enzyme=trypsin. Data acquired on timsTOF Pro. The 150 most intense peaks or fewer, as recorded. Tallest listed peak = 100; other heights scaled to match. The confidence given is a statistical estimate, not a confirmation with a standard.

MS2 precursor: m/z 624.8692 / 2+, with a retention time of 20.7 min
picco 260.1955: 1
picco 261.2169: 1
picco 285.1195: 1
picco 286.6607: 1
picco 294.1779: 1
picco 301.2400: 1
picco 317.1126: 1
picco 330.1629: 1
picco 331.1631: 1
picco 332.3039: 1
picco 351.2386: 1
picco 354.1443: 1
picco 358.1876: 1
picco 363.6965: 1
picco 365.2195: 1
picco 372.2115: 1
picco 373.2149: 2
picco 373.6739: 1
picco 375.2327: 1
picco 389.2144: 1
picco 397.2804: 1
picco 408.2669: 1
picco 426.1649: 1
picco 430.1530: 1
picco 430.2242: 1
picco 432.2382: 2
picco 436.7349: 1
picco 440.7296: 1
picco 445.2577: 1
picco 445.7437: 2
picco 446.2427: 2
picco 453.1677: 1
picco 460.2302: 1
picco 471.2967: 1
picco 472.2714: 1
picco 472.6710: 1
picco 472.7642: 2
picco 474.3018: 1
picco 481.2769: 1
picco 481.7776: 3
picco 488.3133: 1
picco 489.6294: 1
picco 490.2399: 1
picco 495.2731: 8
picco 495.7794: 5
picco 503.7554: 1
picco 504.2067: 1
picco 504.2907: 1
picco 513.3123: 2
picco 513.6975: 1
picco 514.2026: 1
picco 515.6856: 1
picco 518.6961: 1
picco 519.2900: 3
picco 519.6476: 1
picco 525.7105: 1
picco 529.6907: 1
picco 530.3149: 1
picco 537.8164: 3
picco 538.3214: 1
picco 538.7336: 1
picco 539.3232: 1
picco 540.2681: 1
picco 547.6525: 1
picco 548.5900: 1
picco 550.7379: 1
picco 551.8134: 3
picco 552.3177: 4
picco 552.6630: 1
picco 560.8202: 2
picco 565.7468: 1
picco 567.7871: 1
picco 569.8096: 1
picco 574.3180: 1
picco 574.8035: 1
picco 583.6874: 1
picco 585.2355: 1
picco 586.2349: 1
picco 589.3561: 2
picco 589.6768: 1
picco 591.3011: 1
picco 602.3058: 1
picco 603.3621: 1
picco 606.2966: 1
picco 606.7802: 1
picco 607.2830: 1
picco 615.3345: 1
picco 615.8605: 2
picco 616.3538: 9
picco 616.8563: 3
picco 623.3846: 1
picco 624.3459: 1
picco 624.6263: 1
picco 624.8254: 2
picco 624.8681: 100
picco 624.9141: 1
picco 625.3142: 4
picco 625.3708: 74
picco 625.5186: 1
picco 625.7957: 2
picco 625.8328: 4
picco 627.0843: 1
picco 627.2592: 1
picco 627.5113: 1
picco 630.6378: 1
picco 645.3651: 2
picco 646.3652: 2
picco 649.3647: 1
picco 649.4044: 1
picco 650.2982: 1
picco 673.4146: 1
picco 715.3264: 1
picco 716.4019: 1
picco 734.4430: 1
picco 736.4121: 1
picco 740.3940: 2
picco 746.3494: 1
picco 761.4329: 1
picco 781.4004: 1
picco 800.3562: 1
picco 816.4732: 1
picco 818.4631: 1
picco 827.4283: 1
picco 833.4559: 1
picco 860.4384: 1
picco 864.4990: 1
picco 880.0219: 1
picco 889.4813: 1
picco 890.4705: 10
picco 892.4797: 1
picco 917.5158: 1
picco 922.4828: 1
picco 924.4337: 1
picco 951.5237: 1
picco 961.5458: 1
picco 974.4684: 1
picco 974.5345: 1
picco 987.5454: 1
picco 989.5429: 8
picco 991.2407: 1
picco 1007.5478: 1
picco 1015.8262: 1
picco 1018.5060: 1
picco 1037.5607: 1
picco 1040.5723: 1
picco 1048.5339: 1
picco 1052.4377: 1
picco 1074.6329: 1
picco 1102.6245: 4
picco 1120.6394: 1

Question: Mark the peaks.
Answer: 260.20 y2, 330.16 TEV internal, 372.21 b6-H2O²⁺, 436.73 b7-H2O²⁺, 445.74 b7²⁺, 446.24 b7²⁺ M+1, 488.31 y4, 495.27 b8²⁺, 495.78 b8²⁺ M+1, 513.31 b4, 551.81 b9²⁺, 552.32 b9²⁺ M+1, 560.82 y9²⁺, 589.36 y5, 615.86 parent-H2O²⁺, 616.35 parent-NH3²⁺, 616.86 parent-NH3²⁺ M+1, 624.87 parent²⁺, 625.37 parent²⁺ M+1, 736.41 y6, 761.43 b6, 890.47 b7, 961.55 a8, 989.54 b8, 1007.55 y8, 1074.63 a9, 1102.62 b9, 1120.64 y9

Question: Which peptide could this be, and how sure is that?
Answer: KIDRFTEVLK, almost certain